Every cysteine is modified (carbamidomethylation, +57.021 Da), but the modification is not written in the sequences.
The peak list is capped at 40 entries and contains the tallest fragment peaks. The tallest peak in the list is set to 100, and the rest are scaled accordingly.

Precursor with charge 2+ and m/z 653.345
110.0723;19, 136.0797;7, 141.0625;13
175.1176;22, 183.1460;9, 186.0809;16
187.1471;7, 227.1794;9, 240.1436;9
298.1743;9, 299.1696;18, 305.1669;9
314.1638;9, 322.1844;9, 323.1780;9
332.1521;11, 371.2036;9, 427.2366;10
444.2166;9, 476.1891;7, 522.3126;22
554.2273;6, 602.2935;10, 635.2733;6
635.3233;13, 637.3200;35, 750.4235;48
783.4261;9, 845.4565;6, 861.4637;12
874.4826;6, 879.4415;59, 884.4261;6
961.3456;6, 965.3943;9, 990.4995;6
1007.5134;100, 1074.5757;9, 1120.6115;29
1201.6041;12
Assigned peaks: 175.1176 (y1 +R); 322.1844 (y2 +F); 522.3126 (y4 +TV); 637.3200 (y5 +D); 750.4235 (y6 +L); 879.4415 (y7 +E); 1007.5134 (y8 +Q); 1120.6115 (y9 +L); 299.1696 (b3 +NAL); 427.2366 (b4 +Q); 305.1669 (y2-NH3); 861.4637 (y7-H2O); 990.4995 (y8-NH3)
Call: NALQELDTVFR - 99%
Elemental formula: C57H92N16O19; Matched intensity: 60%; Bond coverage: 8 of 10; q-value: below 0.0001

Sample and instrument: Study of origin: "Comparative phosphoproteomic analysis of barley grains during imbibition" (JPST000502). Conditions of this sample: organism: Hordeum vulgare; strain: Golden Promise; material: embryo; extract: phosphopeptide enrichment (HAMMOC, titania). Digested with trypsin. Acquired on TripleTOF 5600.